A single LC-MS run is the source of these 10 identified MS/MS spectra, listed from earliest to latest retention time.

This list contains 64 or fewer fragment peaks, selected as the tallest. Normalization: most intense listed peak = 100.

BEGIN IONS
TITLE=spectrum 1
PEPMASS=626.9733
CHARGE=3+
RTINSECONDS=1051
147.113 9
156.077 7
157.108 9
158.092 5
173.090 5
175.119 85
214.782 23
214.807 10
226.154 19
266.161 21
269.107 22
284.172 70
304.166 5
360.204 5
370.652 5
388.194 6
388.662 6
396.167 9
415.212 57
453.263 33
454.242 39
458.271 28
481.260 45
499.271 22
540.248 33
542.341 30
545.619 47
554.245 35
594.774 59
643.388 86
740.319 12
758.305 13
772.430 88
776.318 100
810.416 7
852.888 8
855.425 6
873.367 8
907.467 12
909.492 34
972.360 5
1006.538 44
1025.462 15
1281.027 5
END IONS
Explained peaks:
m/z 157.11: y_1-H2O
m/z 158.09: y_1-NH3
m/z 173.09: int. TA
m/z 175.12: y_1
m/z 226.15: int. PK
m/z 388.19: int. GRSS
m/z 388.66: b_8²⁺
m/z 542.34: y_5
m/z 545.62: y_16³⁺
m/z 554.25: b_11²⁺
m/z 643.39: y_6
m/z 740.32: b_15²⁺
m/z 758.31: b_8-H2O
m/z 772.43: y_7
m/z 776.32: b_8
m/z 873.37: b_9
m/z 909.49: y_8
m/z 1006.54: y_9
Peptide matches: {"EDGRSSSGPPHETAAPKR": "90%"}
Stretches of unproven order: E1-D2, G3-G8, P16-K17

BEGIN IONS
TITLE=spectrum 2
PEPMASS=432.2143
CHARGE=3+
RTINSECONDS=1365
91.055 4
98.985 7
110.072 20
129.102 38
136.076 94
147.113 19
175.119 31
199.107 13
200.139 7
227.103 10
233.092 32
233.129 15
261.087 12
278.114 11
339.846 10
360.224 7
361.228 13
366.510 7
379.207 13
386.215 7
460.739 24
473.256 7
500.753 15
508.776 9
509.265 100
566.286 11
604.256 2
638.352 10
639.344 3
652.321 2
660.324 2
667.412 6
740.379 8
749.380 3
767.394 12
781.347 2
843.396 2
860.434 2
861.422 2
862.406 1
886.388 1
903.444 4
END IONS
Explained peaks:
m/z 136.08: imm(Y)
m/z 175.12: y_1
m/z 261.09: b_2-NH3
m/z 278.11: b_2
m/z 339.85: y_8³⁺
m/z 379.21: y_6²⁺
m/z 386.22: y_3
m/z 460.74: y_7²⁺
m/z 500.75: y_8-NH3²⁺
m/z 509.27: y_8²⁺
m/z 566.29: y_9²⁺
m/z 740.38: y_6-NH3
m/z 903.44: y_7-NH3
Peptide matches: {"YNPYTNRPNR": "99%"}
Stretches of unproven order: T5-R7, P8-N9

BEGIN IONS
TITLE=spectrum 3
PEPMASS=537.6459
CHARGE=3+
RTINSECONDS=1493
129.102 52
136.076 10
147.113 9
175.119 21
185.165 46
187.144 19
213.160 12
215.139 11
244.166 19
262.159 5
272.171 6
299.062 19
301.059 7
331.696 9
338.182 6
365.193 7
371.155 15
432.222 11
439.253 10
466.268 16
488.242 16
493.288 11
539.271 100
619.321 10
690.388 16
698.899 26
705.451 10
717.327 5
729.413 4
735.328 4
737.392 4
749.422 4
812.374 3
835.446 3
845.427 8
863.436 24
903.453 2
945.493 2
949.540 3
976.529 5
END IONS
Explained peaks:
m/z 175.12: y_1
m/z 187.14: a_2
m/z 215.14: b_2
m/z 272.17: y_2
m/z 331.70: y_5²⁺
m/z 466.27: b_9-H2O²⁺
m/z 690.39: y_12-NH3²⁺
m/z 698.90: y_12²⁺
m/z 749.42: y_13²⁺
m/z 949.54: b_9
Peptide matches: {"LTPSRPSPLPHRPR": "90%"}
Stretches of unproven order: P3-L9, P10-R12

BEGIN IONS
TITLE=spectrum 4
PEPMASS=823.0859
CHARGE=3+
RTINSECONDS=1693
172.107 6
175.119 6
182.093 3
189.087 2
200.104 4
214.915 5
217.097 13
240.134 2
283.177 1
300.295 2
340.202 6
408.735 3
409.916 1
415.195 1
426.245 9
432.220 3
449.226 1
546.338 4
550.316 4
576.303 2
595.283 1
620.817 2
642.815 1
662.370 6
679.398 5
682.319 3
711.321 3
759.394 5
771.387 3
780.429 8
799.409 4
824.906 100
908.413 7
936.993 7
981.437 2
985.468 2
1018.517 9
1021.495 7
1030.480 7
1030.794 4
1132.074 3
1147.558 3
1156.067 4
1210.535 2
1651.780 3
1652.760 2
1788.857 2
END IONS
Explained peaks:
m/z 175.12: y_1
m/z 189.09: b_2
m/z 340.20: y_6²⁺
m/z 408.74: y_7²⁺
m/z 415.20: b_4-NH3
m/z 426.25: y_4
m/z 432.22: b_4
m/z 595.28: b_5
m/z 662.37: y_6-NH3
m/z 679.40: y_6
m/z 682.32: b_6
m/z 711.32: b_13-H2O²⁺
m/z 780.43: y_14²⁺
m/z 908.41: b_8
m/z 936.99: y_17²⁺
m/z 1018.52: y_18²⁺
m/z 1021.50: b_18²⁺
m/z 1210.54: b_11
m/z 1651.78: b_15
m/z 1788.86: b_16
Peptide matches: {"TSSRYSPESQSQTVLHPRPGPR": "90%"}
Stretches of unproven order: T1-S2, S3-R4, P7-E8, S9-S11, Q12-L15, P17-R18, P19-P21

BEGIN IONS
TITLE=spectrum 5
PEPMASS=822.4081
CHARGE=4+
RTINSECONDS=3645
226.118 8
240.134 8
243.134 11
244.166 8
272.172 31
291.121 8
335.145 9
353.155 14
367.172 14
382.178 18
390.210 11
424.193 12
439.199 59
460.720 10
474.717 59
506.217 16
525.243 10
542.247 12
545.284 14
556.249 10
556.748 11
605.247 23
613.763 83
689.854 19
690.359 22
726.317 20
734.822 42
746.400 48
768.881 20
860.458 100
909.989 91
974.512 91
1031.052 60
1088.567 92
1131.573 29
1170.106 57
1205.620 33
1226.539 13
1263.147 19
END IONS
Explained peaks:
m/z 243.13: int. LE
m/z 335.15: b_3-H2O
m/z 353.16: b_3
m/z 382.18: b_7²⁺
m/z 390.21: y_3
m/z 424.19: b_4
m/z 439.20: b_8²⁺
m/z 474.72: b_9²⁺
m/z 525.24: b_5
m/z 556.25: b_10²⁺
m/z 556.75: b_10²⁺+i
m/z 605.25: b_11-NH3²⁺
m/z 613.76: b_11²⁺
m/z 689.85: y_11²⁺
m/z 690.36: y_11²⁺+i
m/z 726.32: b_13-NH3²⁺
m/z 734.82: b_13²⁺
m/z 746.40: y_12²⁺
m/z 860.46: y_14²⁺
m/z 909.99: y_15²⁺
m/z 974.51: y_16²⁺
m/z 1031.05: y_17²⁺
m/z 1088.57: y_18²⁺
m/z 1170.11: y_19²⁺
m/z 1205.62: y_20²⁺
Peptide matches: {"NTHATTHNAYDLEVIDIFKIEREGESQR": "99%"}
Stretches of unproven order: N1-H3, T6-H7, I15-D16, F18-E25, S26-R28

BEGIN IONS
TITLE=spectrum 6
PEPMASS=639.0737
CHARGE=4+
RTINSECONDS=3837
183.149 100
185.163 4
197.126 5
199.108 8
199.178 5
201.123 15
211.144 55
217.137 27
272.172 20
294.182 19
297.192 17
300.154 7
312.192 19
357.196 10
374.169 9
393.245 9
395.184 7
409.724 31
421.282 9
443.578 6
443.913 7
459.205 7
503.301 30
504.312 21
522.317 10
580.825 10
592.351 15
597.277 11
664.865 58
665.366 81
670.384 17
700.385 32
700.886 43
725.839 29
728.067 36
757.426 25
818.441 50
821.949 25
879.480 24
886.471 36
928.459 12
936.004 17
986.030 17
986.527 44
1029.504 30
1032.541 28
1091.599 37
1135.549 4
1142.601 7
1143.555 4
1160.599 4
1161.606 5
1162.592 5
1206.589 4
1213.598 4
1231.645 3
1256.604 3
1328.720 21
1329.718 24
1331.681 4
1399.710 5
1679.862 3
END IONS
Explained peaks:
m/z 395.18: b_3
m/z 409.72: y_7²⁺
m/z 592.35: y_5
m/z 725.84: b_13²⁺
m/z 818.44: y_7
m/z 1135.55: b_10
m/z 1206.59: b_11
Peptide matches: {"WAHAVREDGLAEDTLAPEFANLK": "90%"}
Stretches of unproven order: W1-H3, A4-L10, E12-D13, T14-A16, P17-E18, F19-K23

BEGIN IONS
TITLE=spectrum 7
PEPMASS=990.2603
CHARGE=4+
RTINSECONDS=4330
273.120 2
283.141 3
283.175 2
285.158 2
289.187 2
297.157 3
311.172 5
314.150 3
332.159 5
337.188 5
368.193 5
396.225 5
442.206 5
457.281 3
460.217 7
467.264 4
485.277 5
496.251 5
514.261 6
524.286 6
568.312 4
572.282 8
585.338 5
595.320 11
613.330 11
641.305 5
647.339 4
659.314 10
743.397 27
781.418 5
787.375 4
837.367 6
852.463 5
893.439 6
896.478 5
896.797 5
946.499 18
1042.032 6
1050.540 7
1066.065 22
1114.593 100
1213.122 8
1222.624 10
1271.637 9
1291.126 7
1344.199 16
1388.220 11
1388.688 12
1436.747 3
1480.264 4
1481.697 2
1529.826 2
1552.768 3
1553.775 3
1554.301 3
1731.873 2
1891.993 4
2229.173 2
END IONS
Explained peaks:
m/z 273.12: int. GQS
m/z 285.16: b_4
m/z 289.19: y_3
m/z 297.16: int. GAPA
m/z 311.17: int. APAA
m/z 314.15: int. SPF-H2O
m/z 332.16: int. SPF
m/z 337.19: int. PPAA
m/z 396.23: int. PNIA
m/z 460.22: int. QSPF
m/z 467.26: b_6-H2O
m/z 485.28: b_6
m/z 524.29: b_7-H2O
m/z 572.28: int. PAAFGQ
m/z 585.34: a_8
m/z 595.32: b_8-H2O
m/z 613.33: b_8
m/z 743.40: y_21³⁺
m/z 781.42: b_10
m/z 852.46: b_11
m/z 896.48: y_25³⁺
m/z 946.50: y_17²⁺
m/z 1066.07: y_20²⁺
m/z 1114.59: y_21²⁺
m/z 1213.12: y_23-H2O²⁺
m/z 1271.64: b_15
m/z 1344.20: y_25²⁺
m/z 1480.26: y_28²⁺
m/z 1529.83: y_14
m/z 1553.78: y_29²⁺
m/z 1891.99: y_17
Peptide matches: {"VGGASLGAPAAFGQSPFSQPPAAPHQNTFPPRGFPNIAAK": "90%"}
Stretches of unproven order: V1-A4, S5-L6, G7-A8, P9-A10, G13-S15, P16-Q19, P21-A23, P24-Q26, N27-I37, A38-K40

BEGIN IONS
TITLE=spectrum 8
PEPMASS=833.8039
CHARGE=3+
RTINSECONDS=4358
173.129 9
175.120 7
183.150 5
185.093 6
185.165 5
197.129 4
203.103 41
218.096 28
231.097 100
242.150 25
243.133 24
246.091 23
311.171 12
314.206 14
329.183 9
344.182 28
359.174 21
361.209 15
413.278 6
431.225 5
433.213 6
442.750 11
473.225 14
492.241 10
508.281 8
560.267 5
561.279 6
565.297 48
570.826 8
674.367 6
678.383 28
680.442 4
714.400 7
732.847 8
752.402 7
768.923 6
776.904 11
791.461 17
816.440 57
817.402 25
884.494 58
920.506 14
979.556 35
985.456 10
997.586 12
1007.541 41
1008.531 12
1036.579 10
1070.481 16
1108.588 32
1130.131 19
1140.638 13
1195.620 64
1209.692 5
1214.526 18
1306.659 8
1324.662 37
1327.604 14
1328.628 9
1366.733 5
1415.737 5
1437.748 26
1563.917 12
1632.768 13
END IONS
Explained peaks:
m/z 175.12: y_1
m/z 242.15: b_2
m/z 311.17: b_3-H2O
m/z 329.18: b_3
m/z 433.21: y_4
m/z 442.75: y_8²⁺
m/z 561.28: y_5
m/z 674.37: y_6
m/z 884.49: y_8
m/z 979.56: y_18²⁺
m/z 997.59: y_9
m/z 1036.58: y_19²⁺
m/z 1563.92: y_14
Peptide matches: {"LQSVNPPEAPKELVIPLIQNGSR": "99%"}
Stretches of unproven order: L1-Q2, P6-A9, P10-V14, P16-L17, N20-S22

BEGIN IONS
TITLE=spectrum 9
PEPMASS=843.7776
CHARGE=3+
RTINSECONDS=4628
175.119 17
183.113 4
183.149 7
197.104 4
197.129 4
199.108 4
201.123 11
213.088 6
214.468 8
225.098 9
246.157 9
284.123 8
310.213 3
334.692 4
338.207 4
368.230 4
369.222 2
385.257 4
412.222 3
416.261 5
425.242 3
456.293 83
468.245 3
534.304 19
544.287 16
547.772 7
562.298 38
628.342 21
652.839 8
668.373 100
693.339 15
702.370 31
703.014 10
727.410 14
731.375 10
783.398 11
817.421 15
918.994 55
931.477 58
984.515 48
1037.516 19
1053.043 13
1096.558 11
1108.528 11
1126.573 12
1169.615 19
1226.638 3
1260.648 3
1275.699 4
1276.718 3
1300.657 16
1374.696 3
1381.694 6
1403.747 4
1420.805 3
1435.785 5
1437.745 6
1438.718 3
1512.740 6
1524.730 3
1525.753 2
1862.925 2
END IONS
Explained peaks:
m/z 175.12: y_1
m/z 183.11: int. LS-H2O
m/z 197.10: int. SH-CO
m/z 197.13: a_2
m/z 201.12: int. LS
m/z 213.09: int. DP
m/z 225.10: int. SH
m/z 284.12: int. PDA
m/z 310.21: a_3
m/z 334.69: y_6²⁺
m/z 338.21: b_3
m/z 368.23: y_3-NH3
m/z 385.26: y_3
m/z 425.24: b_4
m/z 456.29: y_4
m/z 534.30: a_5
m/z 544.29: b_5-H2O
m/z 547.77: b_10²⁺
m/z 562.30: b_5
m/z 652.84: b_12²⁺
m/z 668.37: y_6
m/z 693.34: b_6
m/z 702.37: b_13²⁺
m/z 731.38: y_20³⁺
m/z 783.40: y_7
m/z 817.42: b_15²⁺
m/z 918.99: y_17²⁺
m/z 931.48: b_17²⁺
m/z 984.52: y_18²⁺
m/z 1037.52: b_19²⁺
m/z 1053.04: y_19²⁺
m/z 1096.56: y_20²⁺
m/z 1126.57: y_10
m/z 1403.75: b_13
m/z 1435.79: y_13
Peptide matches: {"(pyro)-QLLSHMGSTRPLVTELDPDAPIR": "99%"}
Stretches of unproven order: Q1-L3, G7-R10, P11-L12, T14-E15, P18-D19, P21-I22

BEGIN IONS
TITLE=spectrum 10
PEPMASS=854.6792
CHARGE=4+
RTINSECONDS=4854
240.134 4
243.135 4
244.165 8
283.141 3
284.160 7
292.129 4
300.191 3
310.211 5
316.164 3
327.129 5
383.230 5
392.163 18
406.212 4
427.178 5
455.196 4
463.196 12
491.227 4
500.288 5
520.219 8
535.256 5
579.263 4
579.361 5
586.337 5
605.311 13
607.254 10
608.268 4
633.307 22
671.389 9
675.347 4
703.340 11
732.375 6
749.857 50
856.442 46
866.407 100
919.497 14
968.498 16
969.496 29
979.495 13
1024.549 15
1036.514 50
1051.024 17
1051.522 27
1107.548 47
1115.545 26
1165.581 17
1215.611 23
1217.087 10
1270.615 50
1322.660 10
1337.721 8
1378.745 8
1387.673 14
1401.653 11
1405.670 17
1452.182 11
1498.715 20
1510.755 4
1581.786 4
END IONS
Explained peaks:
m/z 300.19: b_3
m/z 383.23: b_4-H2O
m/z 671.39: y_6
m/z 968.50: b_9-H2O
m/z 969.50: y_19²⁺
m/z 1051.02: y_20²⁺
m/z 1051.52: y_20²⁺+i
m/z 1115.55: y_21²⁺
m/z 1215.61: y_23²⁺
m/z 1322.66: y_25²⁺
m/z 1510.76: y_14
m/z 1581.79: y_15
Peptide matches: {"LVSTIEEDVTVEYGADIASKEFGSGFPVRDGK": "90%"}
Stretches of unproven order: L1-S3, T4-E7, D8-V9, T10-V11, G14-I17, S19-F26, P27-K32

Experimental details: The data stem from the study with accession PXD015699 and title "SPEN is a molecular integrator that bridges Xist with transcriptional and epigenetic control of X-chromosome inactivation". The sample under study is from Mus musculus. Recorded for this sample: material: nuclear extract; extract: GFP-trap immunoprecipitate. The sample was digested using trypsin. Mass spectrometer Q Exactive HF-X, fragmentation HCD.